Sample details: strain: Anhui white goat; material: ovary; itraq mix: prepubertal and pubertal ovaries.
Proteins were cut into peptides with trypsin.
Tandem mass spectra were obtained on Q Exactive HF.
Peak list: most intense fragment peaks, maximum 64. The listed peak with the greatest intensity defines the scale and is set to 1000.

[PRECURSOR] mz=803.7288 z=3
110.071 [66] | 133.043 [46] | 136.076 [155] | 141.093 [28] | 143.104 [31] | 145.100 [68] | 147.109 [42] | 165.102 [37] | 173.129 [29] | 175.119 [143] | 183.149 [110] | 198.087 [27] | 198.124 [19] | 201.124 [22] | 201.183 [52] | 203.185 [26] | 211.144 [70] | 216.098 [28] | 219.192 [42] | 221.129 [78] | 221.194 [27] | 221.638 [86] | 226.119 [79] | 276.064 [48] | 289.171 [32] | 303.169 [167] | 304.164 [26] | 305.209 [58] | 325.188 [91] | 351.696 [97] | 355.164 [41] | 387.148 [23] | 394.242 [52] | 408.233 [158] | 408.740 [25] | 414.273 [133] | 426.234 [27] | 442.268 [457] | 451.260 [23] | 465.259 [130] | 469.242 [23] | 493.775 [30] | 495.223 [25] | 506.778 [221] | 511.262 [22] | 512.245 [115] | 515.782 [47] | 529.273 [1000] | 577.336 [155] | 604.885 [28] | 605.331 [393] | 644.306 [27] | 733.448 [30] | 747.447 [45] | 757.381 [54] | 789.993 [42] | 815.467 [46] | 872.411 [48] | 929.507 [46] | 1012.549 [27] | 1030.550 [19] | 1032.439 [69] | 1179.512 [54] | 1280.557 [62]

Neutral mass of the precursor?
Evaluating 3 × (m/z − 1.00728) gives 2408.165 Da.

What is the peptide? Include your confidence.
[iTRAQ8plex]-HYPLNTVTFC[Carbamidomethyl]DLDPQER
Estimated confidence: very high, 99%

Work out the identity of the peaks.
110.071 (immonium H), 133.043 (immonium C(cam)), 136.076 (immonium Y), 173.129 (internal-TV-CO), 175.119 (y1), 183.149 (internal-PL-CO), 198.087 (internal-NT-H2O), 198.124 (internal-PQ-CO), 201.124 (internal-TV), 211.144 (internal-PL), 216.098 (internal-NT), 221.638 (b1(2+)), 226.119 (internal-PQ), 276.064 (internal-C[Carbamidomethyl]D), 303.169 (b2(2+)), 304.164 (y2), 305.209 (cleaved tag), 325.188 (internal-PLN), 351.696 (b3(2+)), 408.233 (b4(2+)), 414.273 (a1), 426.234 (internal-PLNT), 442.268 (b1), 465.259 (b5(2+)), 506.778 (b6-H2O(2+)), 511.262 (y4-H2O), 512.245 (y4-NH3), 515.782 (b6(2+)), 529.273 (y4), 577.336 (a2), 605.331 (b2), 644.306 (y5), 757.381 (y6), 815.467 (b4), 872.411 (y7), 929.507 (b5), 1012.549 (b6-H2O), 1030.550 (b6), 1032.439 (y8), 1179.512 (y9), 1280.557 (y10)

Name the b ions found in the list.
b1, b2, b3, b4, b5 and b6.

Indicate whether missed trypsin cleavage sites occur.
No site was missed.

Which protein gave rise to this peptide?
Tensin 1 (TNS1, A0A452EMM8), residues 1655 to 1671 (other genes whose proteins hold it: 6).